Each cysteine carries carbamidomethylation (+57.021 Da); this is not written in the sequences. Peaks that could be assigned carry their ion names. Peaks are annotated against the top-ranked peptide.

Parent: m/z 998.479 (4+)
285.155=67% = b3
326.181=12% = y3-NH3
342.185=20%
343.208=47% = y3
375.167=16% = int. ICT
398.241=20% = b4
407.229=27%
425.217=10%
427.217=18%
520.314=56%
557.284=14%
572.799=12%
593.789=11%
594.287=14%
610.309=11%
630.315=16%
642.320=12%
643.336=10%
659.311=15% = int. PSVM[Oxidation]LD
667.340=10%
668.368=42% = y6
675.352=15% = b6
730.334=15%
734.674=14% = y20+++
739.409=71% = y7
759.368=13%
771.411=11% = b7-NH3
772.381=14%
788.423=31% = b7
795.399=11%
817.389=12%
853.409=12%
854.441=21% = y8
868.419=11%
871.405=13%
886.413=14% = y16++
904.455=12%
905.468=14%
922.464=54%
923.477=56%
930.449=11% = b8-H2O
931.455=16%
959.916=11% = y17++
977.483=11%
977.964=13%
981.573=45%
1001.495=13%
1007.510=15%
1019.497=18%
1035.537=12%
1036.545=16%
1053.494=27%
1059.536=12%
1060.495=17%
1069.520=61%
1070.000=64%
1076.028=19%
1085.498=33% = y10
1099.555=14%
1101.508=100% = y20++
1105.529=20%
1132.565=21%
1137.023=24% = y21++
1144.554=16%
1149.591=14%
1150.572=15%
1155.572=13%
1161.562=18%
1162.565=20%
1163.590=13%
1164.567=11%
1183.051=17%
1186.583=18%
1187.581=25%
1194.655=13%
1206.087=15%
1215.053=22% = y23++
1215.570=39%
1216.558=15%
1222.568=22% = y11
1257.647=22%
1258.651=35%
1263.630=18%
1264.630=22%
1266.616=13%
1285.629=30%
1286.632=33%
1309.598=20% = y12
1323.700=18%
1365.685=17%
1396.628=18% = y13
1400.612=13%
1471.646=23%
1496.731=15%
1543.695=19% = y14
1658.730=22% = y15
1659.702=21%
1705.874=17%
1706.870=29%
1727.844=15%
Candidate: NVALYNICTLADTLGVAPSVM[Oxidation]LDFSSHCADAPVEPAR (0.99)
Mods: oxidation on M21; Formula: C172H272N46O57S3; Monoisotopic mass: 3989.8962 Da; Share of listed intensity explained: 32%; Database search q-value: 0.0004; Protein's organism: Cupriavidus metallidurans; Neutral mass: 3989.887 Da

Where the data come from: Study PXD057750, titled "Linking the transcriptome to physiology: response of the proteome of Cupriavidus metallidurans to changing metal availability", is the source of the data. This sample is of Cupriavidus metallidurans CH34 origin. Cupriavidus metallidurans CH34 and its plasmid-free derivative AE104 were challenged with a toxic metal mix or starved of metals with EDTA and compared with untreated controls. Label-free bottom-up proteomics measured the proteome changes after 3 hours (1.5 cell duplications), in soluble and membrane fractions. Sample details: medium: Tris-buffered mineral salt medium with sodium gluconate. The proteins had been digested by trypsin. The fragmentation method was HCD, and the measurements were made on Orbitrap Exploris 480.